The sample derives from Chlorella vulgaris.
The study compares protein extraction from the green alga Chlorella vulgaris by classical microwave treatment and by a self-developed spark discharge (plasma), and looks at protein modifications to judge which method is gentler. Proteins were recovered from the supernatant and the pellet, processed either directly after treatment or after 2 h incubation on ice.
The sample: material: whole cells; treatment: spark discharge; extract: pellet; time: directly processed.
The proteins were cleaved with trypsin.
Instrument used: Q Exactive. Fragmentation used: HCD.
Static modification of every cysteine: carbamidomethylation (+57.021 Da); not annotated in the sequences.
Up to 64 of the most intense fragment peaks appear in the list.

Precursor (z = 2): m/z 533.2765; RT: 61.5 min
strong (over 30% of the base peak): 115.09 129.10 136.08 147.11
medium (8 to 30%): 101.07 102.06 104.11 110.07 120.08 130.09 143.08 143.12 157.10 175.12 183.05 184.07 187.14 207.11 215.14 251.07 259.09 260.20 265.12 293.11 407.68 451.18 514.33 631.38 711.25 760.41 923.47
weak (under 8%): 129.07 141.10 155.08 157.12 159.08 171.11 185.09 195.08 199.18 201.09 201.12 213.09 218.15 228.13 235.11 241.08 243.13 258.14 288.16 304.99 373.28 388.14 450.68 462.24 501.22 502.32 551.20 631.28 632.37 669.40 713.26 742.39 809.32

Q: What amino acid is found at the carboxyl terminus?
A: Lysine, i.e. K.

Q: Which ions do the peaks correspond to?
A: Imm-E (102.06); a2 (115.09); y1-H2O (129.10); y1-NH3 (130.09); Imm-Y (136.08); b2 (143.08); y1 (147.11); y2 (260.20); y3 (373.28); internal-EEE (388.14); y7²⁺ (462.24); internal-EEEL (501.22); y4 (502.32); internal-YEEE (551.20); y6-H2O (742.39); y6 (760.41); y7 (923.47)

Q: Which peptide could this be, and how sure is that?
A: AAYEEELLK (firm)

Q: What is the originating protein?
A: Uncharacterized protein (D9Q98_000921, A0A9D4TZ75), residues 189 to 197.

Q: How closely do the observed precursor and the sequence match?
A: Against the calculated m/z of 533.2768, the error is -0.5 ppm.